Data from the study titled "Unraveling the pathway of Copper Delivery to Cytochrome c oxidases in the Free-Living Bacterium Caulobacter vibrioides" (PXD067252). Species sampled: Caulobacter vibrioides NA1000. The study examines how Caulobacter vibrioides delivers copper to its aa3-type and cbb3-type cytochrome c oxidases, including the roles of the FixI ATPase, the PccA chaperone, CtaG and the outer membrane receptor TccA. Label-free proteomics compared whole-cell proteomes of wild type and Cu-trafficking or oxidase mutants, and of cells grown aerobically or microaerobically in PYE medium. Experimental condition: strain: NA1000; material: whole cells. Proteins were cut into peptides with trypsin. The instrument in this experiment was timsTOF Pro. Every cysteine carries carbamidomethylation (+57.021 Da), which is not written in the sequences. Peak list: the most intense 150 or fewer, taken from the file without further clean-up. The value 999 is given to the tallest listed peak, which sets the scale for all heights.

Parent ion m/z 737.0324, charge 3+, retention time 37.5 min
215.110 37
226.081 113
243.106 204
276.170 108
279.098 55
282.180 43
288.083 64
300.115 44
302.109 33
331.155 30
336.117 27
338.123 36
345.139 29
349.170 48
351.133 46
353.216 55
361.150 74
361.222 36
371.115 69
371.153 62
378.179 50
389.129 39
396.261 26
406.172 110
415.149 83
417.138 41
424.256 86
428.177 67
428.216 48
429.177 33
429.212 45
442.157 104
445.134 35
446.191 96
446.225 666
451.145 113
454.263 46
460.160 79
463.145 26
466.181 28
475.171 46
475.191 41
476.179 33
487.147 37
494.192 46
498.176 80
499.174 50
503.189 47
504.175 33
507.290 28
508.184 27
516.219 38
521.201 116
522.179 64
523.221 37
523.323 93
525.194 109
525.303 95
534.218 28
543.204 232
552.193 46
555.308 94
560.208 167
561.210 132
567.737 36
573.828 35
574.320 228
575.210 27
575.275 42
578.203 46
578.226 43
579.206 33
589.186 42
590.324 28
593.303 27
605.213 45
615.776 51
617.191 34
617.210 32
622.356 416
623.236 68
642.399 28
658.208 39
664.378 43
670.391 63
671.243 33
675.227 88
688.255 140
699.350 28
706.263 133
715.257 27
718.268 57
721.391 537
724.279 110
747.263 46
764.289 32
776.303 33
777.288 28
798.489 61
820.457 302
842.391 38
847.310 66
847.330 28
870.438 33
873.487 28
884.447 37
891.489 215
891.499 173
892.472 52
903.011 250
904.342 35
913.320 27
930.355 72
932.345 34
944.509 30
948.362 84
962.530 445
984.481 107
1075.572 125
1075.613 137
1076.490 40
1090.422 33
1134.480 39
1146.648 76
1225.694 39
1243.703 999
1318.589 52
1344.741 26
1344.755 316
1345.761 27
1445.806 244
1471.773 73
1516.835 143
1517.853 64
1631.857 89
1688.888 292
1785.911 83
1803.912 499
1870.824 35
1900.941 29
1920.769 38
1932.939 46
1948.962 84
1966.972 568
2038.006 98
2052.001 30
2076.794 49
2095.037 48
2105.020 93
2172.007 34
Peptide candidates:
* NGAYDGDATTPALAAVFKPSDK (confidence 99%)
Mass error: +2.5 ppm
Explained intensity: 61%
Backbone bonds with an ion: 19 of 21
Species: Caulobacter vibrioides
Observed mass: 2208.075 Da
Interpreted peaks:
1243.703 → y12
446.225 → y4
1966.972 → y19
721.391 → y6
1803.912 → y18
962.530 → y9
622.356 → y12++
1344.755 → y13
820.457 → y7
1688.888 → y17
1445.806 → y14
574.320 → y5
891.489 → y8
243.106 → b3
560.208 → b6-H2O
1516.835 → y15
1075.613 → y10
521.201 → b5
226.081 → b3-NH3
451.145 → int(YDGD)
406.172 → b4
276.170 → int(FK)
2038.006 → y20
523.323 → int(PALAAV)
1631.857 → y16
424.256 → int(PALAA)
948.362 → b10-H2O
1948.962 → y19-H2O
1785.911 → y18-H2O
1146.648 → y11
847.310 → b9-H2O
288.083 → int(DGD)
279.098 → int(YD)
353.216 → int(PALA)
1318.589 → b14
378.179 → a4
349.170 → y3
2095.037 → y21
428.216 → y4-H2O
503.189 → b5-H2O
747.263 → b8-NH3
282.180 → int(PAL)
578.226 → b6
1225.694 → y12-H2O
1134.480 → b12
215.110 → a3
573.828 → y11++
504.175 → b5-NH3
764.289 → b8
944.509 → y9-H2O
345.139 → int(GDAT)
873.487 → y8-H2O
336.117 → int(YDG)
1345.761 → y13 M+1